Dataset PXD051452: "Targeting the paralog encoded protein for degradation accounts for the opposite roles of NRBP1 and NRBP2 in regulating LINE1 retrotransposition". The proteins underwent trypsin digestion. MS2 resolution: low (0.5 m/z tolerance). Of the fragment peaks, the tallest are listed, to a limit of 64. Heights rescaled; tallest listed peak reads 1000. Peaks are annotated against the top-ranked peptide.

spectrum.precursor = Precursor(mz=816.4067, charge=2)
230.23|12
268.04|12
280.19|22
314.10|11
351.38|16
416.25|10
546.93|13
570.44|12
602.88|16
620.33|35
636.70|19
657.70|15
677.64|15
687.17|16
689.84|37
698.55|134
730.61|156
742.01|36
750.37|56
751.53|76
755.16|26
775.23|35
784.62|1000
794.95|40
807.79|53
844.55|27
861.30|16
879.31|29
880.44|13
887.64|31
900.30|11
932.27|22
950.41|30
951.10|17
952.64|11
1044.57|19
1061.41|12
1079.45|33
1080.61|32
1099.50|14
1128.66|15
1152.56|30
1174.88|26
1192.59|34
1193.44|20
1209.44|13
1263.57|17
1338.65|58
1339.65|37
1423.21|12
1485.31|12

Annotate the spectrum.
730.61 [y13++] | 750.37 [y6] | 879.31 [y7] | 880.44 [y7 iso1] | 932.27 [y8-H2O] | 950.41 [y8] | 1079.45 [y9] | 1152.56 [b11] | 1338.65 [b13] | 1339.65 [b13 iso1]

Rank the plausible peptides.
TAPVALEAENRGEM[+15.9949]K, confident, 99%

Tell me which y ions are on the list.
y6, y7, y8, y9 and y13.